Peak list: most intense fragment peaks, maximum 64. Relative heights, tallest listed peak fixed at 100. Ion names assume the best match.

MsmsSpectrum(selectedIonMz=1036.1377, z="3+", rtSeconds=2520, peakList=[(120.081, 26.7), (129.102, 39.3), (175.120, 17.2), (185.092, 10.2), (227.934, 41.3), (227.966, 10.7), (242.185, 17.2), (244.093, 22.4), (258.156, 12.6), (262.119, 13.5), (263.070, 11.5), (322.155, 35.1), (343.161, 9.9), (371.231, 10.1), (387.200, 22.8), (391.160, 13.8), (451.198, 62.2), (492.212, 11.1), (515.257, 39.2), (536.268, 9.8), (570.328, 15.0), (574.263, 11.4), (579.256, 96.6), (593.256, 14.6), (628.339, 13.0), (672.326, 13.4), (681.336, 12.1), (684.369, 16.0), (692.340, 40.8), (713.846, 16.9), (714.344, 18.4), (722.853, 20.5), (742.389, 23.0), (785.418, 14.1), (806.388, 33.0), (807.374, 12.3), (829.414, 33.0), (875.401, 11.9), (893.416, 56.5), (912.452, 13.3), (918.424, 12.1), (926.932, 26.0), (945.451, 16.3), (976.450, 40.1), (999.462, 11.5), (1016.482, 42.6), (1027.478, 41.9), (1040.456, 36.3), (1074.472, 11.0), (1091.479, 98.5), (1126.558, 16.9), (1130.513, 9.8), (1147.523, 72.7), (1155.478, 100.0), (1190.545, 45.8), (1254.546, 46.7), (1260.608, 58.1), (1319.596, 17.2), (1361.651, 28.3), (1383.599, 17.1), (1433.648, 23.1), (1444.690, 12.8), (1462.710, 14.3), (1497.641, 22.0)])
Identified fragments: imm(F) = 120.08, y1 = 175.12, b2 = 242.19, int(NE) = 244.09, y2-CH4SO = 258.16, int(FN) = 262.12, int(DM[+15.9949]) = 263.07, y2 = 322.16, int(NEV) = 343.16, b3 = 371.23, y3-CH4SO = 387.20, int(FNE) = 391.16, y3 = 451.20, int(TFNE) = 492.21, y4-CH4SO = 515.26, b5 = 570.33, b10++ = 574.26, y4 = 579.26, y5-CH4SO = 628.34, b12-H2O++ = 672.33, b12++ = 681.34, b6 = 684.37, y5 = 692.34, b13-H2O++ = 722.85, y6-CH4SO = 742.39, b7 = 785.42, y6 = 806.39, y7-CH4SO = 829.41, y7-H2O = 875.40, y7 = 893.42, b16-NH3++ = 918.42, b16++ = 926.93, b8 = 945.45, b17++ = 976.45, b9-NH3 = 999.46, b9 = 1016.48, y8 = 1040.46, y9-CH4SO = 1091.48, b10-NH3 = 1130.51, b10 = 1147.52, y9 = 1155.48, y10-CH4SO = 1190.55, y10 = 1254.55, b11 = 1260.61, b23-H2O++ = 1319.60, b12 = 1361.65, y11 = 1383.60, b13-H2O = 1444.69, b13 = 1462.71, y12 = 1497.64
Assignment: LKEAQNTC[+57.0215]AMLTTFNEVDM[+15.9949]SNIQEM[+15.9949]R - 99%
Mods: carbamidomethylation on C8, oxidation on M19 and oxidation on M25
Precursor mass error: +1.2 ppm
Intensity explained: 84%
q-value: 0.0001
Taxon: Mus musculus
Neutral mass: 3105.391 Da
Residues whose order the peaks leave open: L1-K2, A4-Q5

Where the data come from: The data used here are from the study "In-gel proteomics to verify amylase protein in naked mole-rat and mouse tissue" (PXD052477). The study covers Mus musculus and Heterocephalus glaber. The sample: extract: in-gel tryptic digest. Proteins were subjected to digestion with trypsin. Fragment spectra were generated by HCD and measured on Orbitrap Exploris 480.